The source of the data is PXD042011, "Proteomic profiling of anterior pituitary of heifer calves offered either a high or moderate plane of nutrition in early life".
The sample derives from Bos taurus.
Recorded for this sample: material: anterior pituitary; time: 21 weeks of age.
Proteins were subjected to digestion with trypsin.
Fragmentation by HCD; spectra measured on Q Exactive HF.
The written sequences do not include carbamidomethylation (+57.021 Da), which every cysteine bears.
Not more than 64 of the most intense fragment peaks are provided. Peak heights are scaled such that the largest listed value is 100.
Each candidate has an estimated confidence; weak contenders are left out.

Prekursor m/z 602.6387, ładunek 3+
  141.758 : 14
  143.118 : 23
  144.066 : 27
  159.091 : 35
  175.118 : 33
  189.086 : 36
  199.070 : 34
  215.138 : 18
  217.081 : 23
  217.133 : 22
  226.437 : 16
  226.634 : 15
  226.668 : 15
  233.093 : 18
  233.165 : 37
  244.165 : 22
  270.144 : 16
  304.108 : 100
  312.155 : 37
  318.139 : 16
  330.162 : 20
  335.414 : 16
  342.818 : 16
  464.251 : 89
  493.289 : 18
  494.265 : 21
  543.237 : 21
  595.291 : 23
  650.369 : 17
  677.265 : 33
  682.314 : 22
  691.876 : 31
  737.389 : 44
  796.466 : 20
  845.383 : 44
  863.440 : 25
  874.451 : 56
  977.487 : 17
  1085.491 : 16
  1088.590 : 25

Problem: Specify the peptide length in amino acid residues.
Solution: Length: 15 residues.

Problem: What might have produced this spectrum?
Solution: DTLAWMTLHSLYQAR (confidence 0.99)

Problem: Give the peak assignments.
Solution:
m/z 175.118: y1
m/z 650.369: y5
m/z 737.389: y6
m/z 874.451: y7
m/z 494.265: y8++
m/z 1088.590: y9
m/z 217.081: b2
m/z 330.162: b3
m/z 199.070: b2-H2O
m/z 312.155: b3-H2O
m/z 189.086: a2
m/z 159.091: immonium W

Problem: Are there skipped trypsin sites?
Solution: Missed cleavages: none.

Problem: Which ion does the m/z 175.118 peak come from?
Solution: Ion: y1. m/z: 175.118. Corresponds to the last residue (R), charge 1+.

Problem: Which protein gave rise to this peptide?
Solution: Focadhesin (FOCAD, A0A3Q1MN26), residues 1674 to 1688 (shared; other genes: 1).

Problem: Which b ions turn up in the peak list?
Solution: b2 and b3.